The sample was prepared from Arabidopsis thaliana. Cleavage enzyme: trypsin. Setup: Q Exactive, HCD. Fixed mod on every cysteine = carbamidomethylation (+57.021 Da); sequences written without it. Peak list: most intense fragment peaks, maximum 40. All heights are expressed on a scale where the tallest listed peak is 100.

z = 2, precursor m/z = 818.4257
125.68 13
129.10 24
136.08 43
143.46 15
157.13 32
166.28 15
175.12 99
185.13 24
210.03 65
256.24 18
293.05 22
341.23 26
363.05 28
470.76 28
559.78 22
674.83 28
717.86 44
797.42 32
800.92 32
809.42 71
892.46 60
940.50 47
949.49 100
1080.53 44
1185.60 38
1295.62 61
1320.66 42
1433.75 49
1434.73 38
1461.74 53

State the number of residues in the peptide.
A total of 15 residues.

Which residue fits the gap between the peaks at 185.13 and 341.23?
The residue matching the gap of 156.10 is arginine (R), residue mass 156.10.

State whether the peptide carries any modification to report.
No modifications to list.

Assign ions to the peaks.
949.49 y8+
175.12 y1+
809.42 p-H2O++
1295.62 y12+
892.46 y7+
1461.74 b14+
1433.75 a14+
940.50 b10+
1080.53 y9+
717.86 y13-NH3++
136.08 imm. Y
1185.60 b12+
157.13 a2+
470.76 b10++
674.83 b13++
341.23 b3+
185.13 b2+

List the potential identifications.
ALRGSAMGPVMNYLR (near certain)

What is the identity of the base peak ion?
The peak at m/z 949.49 belongs to y8+, i.e. the last 8 residues (GPVMNYLR), charge 1+.

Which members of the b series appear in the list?
b2, b3, b10, b12, b13 and b14.

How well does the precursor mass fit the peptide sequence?
Calc. m/z 818.4265, error -1.0 ppm.